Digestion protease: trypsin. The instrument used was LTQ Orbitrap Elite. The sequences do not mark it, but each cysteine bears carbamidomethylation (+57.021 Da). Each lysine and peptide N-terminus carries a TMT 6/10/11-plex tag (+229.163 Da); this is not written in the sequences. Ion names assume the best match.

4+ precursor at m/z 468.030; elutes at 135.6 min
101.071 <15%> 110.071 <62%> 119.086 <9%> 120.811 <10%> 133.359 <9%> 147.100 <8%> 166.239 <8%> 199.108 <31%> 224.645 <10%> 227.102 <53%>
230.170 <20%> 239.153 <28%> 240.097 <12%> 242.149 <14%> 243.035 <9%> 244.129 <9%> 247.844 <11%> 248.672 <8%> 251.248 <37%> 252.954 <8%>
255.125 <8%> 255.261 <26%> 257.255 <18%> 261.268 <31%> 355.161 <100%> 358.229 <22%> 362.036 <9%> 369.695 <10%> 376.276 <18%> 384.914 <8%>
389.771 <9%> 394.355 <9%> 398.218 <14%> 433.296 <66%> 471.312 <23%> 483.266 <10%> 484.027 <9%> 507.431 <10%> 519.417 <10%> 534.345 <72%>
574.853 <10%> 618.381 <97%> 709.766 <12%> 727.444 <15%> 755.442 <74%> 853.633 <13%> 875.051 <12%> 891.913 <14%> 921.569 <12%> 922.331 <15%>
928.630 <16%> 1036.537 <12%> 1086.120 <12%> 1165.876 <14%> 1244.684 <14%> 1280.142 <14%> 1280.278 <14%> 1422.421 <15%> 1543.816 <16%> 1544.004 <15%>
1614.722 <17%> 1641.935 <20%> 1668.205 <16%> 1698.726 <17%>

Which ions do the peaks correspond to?
101.071 → Imm-Q
110.071 → Imm-H
230.170 → cleaved tag
355.161 → PEQ internal
358.229 → b1
376.276 → y1
398.218 → LFH internal
433.296 → y2
471.312 → b2
534.345 → y3
618.381 → b3
727.444 → a4
755.442 → b4

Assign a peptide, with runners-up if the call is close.
QLFHPEQLITGK, secure, 99%

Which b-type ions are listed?
b1, b2, b3 and b4.

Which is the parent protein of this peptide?
Tubulin alpha chain (MGAL_10B056599, A0A8B6C1D5), residues 85 to 96; number of other genes with the same peptide: 7.

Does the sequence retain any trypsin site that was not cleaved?
There are none.